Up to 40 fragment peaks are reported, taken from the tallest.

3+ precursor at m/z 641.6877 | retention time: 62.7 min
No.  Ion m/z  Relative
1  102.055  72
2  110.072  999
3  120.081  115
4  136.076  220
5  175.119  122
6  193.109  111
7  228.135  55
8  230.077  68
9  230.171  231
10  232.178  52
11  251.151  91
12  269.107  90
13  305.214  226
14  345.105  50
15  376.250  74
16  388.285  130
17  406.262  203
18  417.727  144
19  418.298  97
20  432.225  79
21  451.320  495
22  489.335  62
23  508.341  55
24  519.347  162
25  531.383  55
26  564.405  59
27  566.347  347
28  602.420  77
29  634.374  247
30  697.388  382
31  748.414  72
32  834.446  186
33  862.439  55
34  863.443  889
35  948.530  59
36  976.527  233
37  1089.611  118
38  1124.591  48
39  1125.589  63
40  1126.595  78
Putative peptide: (+304.21)-TIDNDILHMDK(+304.21)
Probability correct: 99%
PTMs: a TMTpro tag on the N-terminus and a TMTpro tag on K11
Calculated mass: 1922.0428 Da
Precursor error: -0.8 ppm
Precursor neutral mass: 1922.041 Da
Order not fixed by the main ion series: none
Peak assignments:
110.072 → H immonium
863.443 → b5
451.320 → y1
697.388 → y3
566.347 → y2
634.374 → b3
976.527 → b6
305.214 → cleaved tag
406.262 → b1
834.446 → y4
519.347 → b2
417.727 → y4^2+
1089.611 → b7
251.151 → internal LH
269.107 → internal HM
748.414 → b4
230.077 → internal DN
948.530 → a6
345.105 → internal DND

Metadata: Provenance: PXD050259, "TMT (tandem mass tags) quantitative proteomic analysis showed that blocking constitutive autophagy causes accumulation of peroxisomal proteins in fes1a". This one is from Arabidopsis thaliana. Recorded for this sample: material: seedlings; medium: MS solid medium. Proteolysis was carried out with trypsin. Instrument: Q Exactive HF; fragmentation: HCD.